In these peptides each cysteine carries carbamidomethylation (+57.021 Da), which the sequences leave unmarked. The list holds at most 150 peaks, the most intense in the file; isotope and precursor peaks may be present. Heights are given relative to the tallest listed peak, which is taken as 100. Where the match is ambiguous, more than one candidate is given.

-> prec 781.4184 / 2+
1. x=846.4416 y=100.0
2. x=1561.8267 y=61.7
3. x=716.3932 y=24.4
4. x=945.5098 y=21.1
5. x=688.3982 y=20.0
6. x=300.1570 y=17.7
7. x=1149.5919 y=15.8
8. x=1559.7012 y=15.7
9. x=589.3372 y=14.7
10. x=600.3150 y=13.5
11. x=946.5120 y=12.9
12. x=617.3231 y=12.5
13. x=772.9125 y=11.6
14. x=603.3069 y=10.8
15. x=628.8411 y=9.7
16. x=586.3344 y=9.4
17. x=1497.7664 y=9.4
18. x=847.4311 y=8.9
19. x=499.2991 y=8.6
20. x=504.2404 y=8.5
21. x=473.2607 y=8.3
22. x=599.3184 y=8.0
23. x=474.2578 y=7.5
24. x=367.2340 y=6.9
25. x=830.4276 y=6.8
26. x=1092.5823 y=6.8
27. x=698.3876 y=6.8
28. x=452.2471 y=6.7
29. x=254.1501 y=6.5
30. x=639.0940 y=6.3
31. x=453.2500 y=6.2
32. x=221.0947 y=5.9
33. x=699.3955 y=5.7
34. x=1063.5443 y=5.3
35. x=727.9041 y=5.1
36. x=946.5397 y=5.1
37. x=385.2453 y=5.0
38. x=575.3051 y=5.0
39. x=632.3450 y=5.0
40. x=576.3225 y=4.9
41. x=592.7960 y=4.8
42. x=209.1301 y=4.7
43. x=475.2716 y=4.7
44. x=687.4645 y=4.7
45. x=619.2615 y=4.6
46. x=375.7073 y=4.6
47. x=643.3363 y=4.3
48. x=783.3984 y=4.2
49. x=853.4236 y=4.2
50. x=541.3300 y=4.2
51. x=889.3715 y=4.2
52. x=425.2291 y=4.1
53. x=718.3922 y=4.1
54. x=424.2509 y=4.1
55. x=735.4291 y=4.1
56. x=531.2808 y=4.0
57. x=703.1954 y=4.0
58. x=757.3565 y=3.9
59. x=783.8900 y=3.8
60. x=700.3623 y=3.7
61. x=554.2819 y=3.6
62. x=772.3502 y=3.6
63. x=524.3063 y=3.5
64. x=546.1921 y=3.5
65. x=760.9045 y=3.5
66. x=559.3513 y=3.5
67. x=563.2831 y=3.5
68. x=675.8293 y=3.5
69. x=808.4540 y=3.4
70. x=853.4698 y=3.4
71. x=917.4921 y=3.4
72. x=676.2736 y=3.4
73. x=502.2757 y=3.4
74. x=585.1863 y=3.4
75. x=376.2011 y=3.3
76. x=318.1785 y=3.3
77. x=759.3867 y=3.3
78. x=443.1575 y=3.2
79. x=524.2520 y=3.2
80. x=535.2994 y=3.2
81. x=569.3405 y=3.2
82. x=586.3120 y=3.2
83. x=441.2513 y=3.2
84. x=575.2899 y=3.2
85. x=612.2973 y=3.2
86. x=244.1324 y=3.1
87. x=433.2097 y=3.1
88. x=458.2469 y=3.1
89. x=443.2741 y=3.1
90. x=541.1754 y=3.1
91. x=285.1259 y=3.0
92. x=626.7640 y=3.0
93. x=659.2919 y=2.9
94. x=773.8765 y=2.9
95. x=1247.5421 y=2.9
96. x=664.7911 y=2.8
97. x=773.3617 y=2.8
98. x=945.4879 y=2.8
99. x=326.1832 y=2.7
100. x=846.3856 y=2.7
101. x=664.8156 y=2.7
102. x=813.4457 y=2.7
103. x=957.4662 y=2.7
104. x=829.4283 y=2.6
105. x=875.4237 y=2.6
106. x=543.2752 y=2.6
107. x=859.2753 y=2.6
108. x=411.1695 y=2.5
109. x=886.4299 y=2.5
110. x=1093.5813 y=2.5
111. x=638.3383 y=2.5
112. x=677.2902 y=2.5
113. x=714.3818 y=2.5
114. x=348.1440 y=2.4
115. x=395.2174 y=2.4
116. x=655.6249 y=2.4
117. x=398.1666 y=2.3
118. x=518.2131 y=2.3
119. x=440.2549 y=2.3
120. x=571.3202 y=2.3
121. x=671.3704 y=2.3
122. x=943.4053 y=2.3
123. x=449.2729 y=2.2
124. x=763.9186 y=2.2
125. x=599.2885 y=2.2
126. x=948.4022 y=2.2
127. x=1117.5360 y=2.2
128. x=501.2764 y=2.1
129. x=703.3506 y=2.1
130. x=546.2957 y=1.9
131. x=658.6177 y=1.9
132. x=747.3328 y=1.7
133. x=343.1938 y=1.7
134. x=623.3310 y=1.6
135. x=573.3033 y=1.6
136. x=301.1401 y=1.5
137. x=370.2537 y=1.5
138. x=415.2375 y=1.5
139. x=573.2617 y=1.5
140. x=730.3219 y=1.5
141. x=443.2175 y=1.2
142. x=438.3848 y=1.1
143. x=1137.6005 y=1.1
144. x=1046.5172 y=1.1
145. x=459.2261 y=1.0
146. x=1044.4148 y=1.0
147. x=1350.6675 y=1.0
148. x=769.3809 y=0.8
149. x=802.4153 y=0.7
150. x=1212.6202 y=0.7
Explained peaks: 499.2991 -> y4; 586.3344 -> y5 +S; 846.4416 -> y7 +PY; 945.5098 -> y8 +V; 473.2607 -> y8 2+; 1092.5823 -> y9 +F; 1149.5919 -> y10 +G; 575.3051 -> y10 2+; 300.1570 -> b3 +ELG; 617.3231 -> b6 +IGF; 716.3932 -> b7 +V; 813.4457 -> b8 +P; 1063.5443 -> b10 +YS; 829.4283 -> y7-NH3; 623.3310 -> y11-NH3 2+; 452.2471 -> b5-H2O; 599.3184 -> b6-H2O; 698.3876 -> b7-H2O; 589.3372 -> a6; 688.3982 -> a7; 772.9125 -> p-NH3 2+; 1561.8267 -> p; 318.1785 -> int(IGF); 699.3955 -> b7-H2O M+1; 946.5120 -> y8 M+1; 1093.5813 -> y9 M+1
Candidate: ELGIGFVPYSPLNR
Reliability: 0.99
Formula: C73H112N18O20
Precursor mass error: -5.0 ppm
Intensity explained: 47%
Measured neutral mass: 1560.822 Da

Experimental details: The sample derives from Akkermansia muciniphila ATCC BAA-835. Recorded for this sample: strain: ATCC BAA-835; treatment: monoculture; medium: BHI base medium; material: cell pellet; time: 24 h. Proteolysis was carried out with trypsin. Spectra were acquired on timsTOF Pro.